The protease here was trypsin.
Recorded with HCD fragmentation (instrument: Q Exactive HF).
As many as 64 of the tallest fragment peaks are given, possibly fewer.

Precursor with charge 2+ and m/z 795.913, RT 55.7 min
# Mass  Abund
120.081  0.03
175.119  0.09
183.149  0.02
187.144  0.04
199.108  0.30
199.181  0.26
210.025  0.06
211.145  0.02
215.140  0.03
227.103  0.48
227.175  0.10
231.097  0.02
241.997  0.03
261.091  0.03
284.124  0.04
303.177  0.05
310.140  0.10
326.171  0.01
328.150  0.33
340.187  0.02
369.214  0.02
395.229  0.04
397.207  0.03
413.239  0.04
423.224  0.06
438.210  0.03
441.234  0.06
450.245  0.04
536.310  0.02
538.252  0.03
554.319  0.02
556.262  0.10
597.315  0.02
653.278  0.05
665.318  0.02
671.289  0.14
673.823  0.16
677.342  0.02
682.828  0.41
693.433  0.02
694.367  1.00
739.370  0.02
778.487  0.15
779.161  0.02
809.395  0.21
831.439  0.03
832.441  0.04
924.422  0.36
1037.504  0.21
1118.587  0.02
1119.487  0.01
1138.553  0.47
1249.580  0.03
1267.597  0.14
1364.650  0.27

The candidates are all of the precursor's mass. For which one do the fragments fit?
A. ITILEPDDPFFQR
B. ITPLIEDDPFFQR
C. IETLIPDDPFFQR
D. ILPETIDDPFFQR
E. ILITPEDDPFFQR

Candidate D.

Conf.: 99%
Peak assignments: 175.119: y1, 303.177: y2, 450.245: y3, 597.315: y4, 694.367: y5, 809.395: y6, 924.422: y7, 1037.504: y8, 1138.553: y9, 1267.597: y10, 1364.650: y11, 682.828: y11 2+, 739.370: y12 2+, 227.175: b2, 554.319: b5, 677.342: y5-NH3, 1249.580: y10-H2O, 673.823: y11-H2O 2+, 536.310: b5-H2O, 199.181: a2, 183.149: int LP-CO, 187.144: int TI-CO, 199.108: int PE-CO, 211.145: int LP, 215.140: int TI, 227.103: int PE, 231.097: int ET, 310.140: int PET-H2O, 328.150: int PET, 340.187: int LPE, 441.234: int LPET, 556.262: int PETID, 671.289: int PETIDD, 120.081: immonium F